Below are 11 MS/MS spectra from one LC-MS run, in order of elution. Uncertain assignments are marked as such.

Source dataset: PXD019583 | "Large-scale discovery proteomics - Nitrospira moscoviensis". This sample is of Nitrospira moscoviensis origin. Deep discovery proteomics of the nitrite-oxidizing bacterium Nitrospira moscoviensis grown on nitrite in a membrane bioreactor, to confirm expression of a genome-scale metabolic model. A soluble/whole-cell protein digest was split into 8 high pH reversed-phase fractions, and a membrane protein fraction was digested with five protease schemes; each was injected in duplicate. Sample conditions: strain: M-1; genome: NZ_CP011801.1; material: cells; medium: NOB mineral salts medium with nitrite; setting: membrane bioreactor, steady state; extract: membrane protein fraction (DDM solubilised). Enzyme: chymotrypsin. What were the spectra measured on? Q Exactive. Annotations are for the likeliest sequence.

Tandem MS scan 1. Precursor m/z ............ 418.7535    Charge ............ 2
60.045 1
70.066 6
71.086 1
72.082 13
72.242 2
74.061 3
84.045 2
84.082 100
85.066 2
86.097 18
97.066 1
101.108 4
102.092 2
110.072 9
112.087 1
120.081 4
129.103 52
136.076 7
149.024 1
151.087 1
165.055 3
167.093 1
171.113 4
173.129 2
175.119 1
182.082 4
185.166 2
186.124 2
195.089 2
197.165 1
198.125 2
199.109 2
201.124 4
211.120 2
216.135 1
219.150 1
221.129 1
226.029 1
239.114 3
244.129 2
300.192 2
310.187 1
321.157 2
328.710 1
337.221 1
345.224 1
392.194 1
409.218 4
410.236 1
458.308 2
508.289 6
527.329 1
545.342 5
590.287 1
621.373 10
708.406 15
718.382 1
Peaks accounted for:
- Imm-S, 60.045
- Imm-V, 72.082
- Imm-K-NH3, 84.082
- Imm-L/I, 86.097
- a1, 101.108
- Imm-R-NH3, 112.087
- Imm-Y, 136.076
- y1, 182.082
- b2-H2O, 198.125
- b2-NH3, 199.109
- b2, 216.135
- internal SLV, 300.192
- y2-NH3, 321.157
- y3-NH3, 392.194
- y3, 409.218
- precursor-NH3++, 410.236
- y4, 508.289
- y5, 621.373
- y6, 708.406
Candidate sequences:
- KSLVARY 99%

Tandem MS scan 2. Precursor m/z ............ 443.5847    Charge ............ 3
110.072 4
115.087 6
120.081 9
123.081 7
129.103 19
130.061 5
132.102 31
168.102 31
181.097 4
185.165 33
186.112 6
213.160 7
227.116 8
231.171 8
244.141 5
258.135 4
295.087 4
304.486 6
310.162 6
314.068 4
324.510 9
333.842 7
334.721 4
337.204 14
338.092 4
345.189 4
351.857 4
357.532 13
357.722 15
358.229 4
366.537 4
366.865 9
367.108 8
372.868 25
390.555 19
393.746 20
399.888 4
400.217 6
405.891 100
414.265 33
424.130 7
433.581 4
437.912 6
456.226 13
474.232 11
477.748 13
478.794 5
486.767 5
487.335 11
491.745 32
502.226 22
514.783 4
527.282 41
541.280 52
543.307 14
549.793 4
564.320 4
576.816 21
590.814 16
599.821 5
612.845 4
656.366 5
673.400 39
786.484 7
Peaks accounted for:
- y1, 132.102
- y2-H2O, 213.160
- b2-NH3, 227.116
- y2, 231.171
- b2, 244.141
- a3, 345.189
- y7++, 414.265
- precursor-NH3+++, 437.912
- b7-NH3++, 456.226
- a4, 474.232
- b8-NH3++, 491.745
- b4, 502.226
- b9-NH3++, 541.280
- y9++, 543.307
- b9++, 549.793
- b10-NH3++, 590.814
- y10-NH3++, 612.845
Candidate sequences:
- SREENRRAVVL 90%

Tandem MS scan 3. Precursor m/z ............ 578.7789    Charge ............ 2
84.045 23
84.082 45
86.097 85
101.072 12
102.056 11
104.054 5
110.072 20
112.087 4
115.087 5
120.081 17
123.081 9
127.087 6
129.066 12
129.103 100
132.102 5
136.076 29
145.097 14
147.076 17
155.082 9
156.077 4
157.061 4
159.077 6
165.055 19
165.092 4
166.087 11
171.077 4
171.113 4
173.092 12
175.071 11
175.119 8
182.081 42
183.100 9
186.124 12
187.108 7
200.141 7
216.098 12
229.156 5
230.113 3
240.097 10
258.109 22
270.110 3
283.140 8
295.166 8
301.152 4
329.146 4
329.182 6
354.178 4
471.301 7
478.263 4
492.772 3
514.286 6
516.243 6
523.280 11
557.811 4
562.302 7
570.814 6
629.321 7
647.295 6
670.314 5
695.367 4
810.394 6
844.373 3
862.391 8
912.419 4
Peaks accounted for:
- Imm-Q-NH3, 84.045
- Imm-K-NH3, 84.082
- Imm-L/I, 86.097
- Imm-Q, 101.072
- Imm-Y, 136.076
- a2, 147.076
- b2-H2O, 157.061
- b2, 175.071
- y1, 182.081
- b3-H2O, 258.109
- y2, 295.166
- internal DGK, 301.152
- b4-H2O, 329.146
- internal SQI, 329.182
- b7, 647.295
- y6, 695.367
- y7, 810.394
- b9-H2O, 844.373
- b9, 862.391
Candidate sequences:
- SSTADGKSQIY 95%

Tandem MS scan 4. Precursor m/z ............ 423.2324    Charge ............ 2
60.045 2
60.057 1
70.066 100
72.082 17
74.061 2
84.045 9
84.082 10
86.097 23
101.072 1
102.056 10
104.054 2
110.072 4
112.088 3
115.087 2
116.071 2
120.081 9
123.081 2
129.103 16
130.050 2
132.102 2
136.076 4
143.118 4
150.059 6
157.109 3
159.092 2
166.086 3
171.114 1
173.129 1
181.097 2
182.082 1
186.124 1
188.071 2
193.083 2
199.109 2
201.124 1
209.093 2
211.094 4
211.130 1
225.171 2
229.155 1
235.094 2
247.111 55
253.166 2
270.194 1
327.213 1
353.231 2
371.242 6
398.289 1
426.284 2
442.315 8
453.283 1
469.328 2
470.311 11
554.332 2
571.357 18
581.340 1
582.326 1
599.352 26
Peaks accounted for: -
Candidate sequences: none found

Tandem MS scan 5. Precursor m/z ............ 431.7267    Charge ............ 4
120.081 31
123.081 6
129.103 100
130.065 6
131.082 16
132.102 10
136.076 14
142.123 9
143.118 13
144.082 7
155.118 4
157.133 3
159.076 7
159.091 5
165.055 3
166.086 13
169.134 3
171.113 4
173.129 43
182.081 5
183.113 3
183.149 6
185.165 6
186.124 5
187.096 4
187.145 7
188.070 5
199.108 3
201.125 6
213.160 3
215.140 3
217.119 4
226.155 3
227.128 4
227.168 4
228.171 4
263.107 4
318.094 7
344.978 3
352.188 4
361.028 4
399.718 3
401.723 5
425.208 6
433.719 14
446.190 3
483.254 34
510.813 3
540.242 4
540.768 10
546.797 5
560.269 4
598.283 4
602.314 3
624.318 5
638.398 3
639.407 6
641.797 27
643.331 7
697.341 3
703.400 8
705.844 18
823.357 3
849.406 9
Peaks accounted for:
- Imm-Y, 136.076
- y1, 182.081
- a2, 187.145
- b2, 215.140
- internal SDD, 318.094
- y7-NH3++, 425.208
- y7++, 433.719
- internal KSDD, 446.190
- y8++, 483.254
- y9++, 540.768
- y10++, 598.283
- y11++, 641.797
- y12++, 705.844
- y7-NH3, 849.406
Candidate sequences:
- LTVKSDDVPGRSRMY 99%

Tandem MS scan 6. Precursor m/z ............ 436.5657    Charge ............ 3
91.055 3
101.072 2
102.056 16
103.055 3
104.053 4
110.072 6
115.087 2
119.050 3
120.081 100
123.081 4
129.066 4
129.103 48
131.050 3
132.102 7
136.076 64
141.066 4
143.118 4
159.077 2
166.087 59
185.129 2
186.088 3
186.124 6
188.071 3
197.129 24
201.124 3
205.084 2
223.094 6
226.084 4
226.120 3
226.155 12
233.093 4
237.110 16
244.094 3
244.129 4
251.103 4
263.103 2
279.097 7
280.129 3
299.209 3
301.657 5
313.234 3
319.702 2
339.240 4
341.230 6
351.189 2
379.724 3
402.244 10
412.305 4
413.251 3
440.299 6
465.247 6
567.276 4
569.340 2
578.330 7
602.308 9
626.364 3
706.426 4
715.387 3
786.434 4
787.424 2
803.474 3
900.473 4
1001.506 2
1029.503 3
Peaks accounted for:
- Imm-E, 102.056
- Imm-M, 104.053
- Imm-F, 120.081
- y1, 166.087
- b5++, 301.657
- b5, 602.308
- b6, 715.387
- b7, 786.434
- b8, 900.473
- b9, 1029.503
Candidate sequences:
- MRKADIANEIF 90%

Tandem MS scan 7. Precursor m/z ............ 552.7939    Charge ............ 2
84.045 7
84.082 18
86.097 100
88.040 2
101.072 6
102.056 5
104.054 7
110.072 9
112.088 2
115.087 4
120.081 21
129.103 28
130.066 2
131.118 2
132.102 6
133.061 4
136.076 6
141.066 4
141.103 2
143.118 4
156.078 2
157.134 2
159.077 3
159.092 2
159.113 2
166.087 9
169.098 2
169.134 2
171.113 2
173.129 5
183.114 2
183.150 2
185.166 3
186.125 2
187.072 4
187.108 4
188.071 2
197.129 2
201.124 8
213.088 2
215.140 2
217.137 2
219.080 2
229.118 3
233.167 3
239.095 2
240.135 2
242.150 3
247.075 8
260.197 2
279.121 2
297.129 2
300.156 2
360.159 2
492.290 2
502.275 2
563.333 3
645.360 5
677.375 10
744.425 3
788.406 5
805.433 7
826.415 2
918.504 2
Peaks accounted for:
- Imm-Q-NH3, 84.045
- Imm-L/I, 86.097
- Imm-D, 88.040
- Imm-Q, 101.072
- Imm-R-NH3, 112.088
- Imm-F, 120.081
- internal GL-CO, 143.118
- a2, 159.077
- y1, 166.087
- internal GL, 171.113
- b2, 187.072
- internal DI-CO, 201.124
- internal DI, 229.118
- internal IQ, 242.150
- b3, 300.156
- y4, 492.290
- y5, 563.333
- y6, 677.375
- y7-NH3, 788.406
- y7, 805.433
- b8, 826.415
- y8, 918.504
Candidate sequences:
- ADIQNARGLF 98%

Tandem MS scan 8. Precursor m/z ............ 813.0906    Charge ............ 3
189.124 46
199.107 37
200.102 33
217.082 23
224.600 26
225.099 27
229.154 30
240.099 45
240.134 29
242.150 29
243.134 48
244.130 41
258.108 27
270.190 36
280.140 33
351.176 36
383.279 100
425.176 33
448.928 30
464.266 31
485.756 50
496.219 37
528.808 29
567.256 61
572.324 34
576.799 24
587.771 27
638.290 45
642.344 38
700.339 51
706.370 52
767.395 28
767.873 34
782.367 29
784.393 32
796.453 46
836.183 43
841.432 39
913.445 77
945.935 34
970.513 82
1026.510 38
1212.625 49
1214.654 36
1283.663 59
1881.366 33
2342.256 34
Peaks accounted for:
- y2, 189.124
- b3, 244.130
- internal AAH, 280.140
- internal AAAH, 351.176
- internal AHSE, 425.176
- b9++, 485.756
- b12++, 642.344
- y7, 700.339
- b13++, 706.370
- y10, 913.445
- b9, 970.513
- y11, 1026.510
- b11, 1212.625
- b12, 1283.663
Candidate sequences:
- AATKQRNAELEAQLAAAHSEASGL 90%

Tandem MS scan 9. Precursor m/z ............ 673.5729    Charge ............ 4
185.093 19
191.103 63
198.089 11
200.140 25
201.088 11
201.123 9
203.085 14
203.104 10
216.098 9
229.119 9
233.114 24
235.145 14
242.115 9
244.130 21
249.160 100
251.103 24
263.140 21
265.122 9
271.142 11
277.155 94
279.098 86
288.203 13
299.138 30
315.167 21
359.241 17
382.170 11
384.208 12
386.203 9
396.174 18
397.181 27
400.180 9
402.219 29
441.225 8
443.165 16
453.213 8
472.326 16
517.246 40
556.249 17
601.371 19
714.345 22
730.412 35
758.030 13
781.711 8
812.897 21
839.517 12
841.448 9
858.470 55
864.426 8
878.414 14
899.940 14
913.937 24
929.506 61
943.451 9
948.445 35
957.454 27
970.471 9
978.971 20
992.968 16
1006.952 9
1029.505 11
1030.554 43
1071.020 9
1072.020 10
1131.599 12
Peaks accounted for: -
Candidate sequences: unknown

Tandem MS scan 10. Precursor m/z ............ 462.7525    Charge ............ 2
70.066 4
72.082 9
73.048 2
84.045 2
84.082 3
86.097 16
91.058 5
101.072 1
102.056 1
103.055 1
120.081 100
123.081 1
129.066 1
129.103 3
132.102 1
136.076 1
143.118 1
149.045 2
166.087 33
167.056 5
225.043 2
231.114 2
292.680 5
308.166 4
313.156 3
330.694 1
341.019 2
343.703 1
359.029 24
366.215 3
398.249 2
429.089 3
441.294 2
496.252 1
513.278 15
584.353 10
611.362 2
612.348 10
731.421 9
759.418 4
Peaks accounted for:
- Imm-V, 72.082
- Imm-L/I, 86.097
- a2, 101.072
- Imm-F, 120.081
- b2, 129.066
- y1, 166.087
- y2, 313.156
- b4, 398.249
- b5-NH3, 496.252
- b5, 513.278
- a6, 584.353
- b6, 612.348
- a7, 731.421
- b7, 759.418
Candidate sequences:
- AGLRDVFF 85%

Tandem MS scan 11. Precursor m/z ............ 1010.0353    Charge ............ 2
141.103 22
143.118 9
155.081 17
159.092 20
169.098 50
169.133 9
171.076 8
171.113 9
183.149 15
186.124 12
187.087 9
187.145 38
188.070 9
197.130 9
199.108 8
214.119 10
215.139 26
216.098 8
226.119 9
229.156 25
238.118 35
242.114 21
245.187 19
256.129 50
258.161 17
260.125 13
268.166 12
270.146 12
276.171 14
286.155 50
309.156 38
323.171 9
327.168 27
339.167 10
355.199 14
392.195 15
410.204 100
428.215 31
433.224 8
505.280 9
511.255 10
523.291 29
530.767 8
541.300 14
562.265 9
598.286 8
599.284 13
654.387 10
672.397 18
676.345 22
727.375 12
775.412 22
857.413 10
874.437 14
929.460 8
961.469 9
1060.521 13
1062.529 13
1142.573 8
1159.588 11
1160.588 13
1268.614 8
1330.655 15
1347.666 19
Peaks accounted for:
- Imm-W, 159.092
- internal PAS-H2O, 238.118
- internal SAT-H2O, 242.114
- y2, 245.187
- internal PAS, 256.129
- a2, 258.161
- internal SAT, 260.125
- internal TPA, 270.146
- b2, 286.155
- internal PASA, 327.168
- internal PASAT, 428.215
- b3, 433.224
- b9++, 530.767
- internal PASATI, 541.300
- y7-H2O, 654.387
- y7, 672.397
- b5, 676.345
- b6, 775.412
- b8-NH3, 929.460
- b9, 1060.521
- b10-NH3, 1142.573
- b10, 1159.588
- b10 13C, 1160.588
- b12-NH3, 1330.655
- b12, 1347.666
Candidate sequences:
- VWFKDVGNNVSTPASATIL 90%